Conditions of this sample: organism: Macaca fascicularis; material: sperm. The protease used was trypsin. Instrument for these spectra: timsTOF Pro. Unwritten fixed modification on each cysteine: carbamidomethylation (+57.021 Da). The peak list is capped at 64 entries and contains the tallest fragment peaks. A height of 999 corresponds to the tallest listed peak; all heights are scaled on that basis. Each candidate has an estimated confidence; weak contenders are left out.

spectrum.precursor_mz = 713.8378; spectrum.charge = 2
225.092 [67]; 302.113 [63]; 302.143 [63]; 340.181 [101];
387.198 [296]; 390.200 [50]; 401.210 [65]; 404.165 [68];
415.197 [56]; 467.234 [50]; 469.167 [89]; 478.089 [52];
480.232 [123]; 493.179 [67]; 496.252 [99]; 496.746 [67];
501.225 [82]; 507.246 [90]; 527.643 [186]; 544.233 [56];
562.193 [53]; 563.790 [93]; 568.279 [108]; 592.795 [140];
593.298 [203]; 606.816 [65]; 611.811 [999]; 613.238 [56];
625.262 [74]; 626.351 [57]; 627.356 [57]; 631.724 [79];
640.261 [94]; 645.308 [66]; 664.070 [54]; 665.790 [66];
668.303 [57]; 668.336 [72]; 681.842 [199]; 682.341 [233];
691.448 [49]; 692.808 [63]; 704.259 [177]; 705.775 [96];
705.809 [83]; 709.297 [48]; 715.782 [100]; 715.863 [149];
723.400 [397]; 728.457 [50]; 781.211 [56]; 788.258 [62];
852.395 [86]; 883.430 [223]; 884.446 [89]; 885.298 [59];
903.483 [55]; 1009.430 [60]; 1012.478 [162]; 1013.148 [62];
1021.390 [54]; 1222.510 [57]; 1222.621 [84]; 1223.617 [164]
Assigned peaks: 401.21 [y(3)]; 626.35 [y(5)]; 723.40 [y(6)]; 883.43 [y(7)]; 1012.48 [y(8)]; 1222.62 [y(10)]; 611.81 [y(10) 2+]; 302.11 [b(3)]; 415.20 [b(4)]; 544.23 [b(5)]; 704.26 [b(6)]; 1009.43 [b(9)-NH3]; 681.84 [precursor-CH4SO 2+]; 340.18 [internal PLE]; 682.34 [precursor-CH4SO 2+ isotope]
Candidate: GM[Oxidation]PLECPPKPER
ID confidence: 99%
Modified residues: oxidation on M2 | Formula: C60H99N17O19S2 | Calculated monoisotopic mass: 1425.6745 Da | Mass error: -9.4 ppm | Neutral mass: 1425.661 Da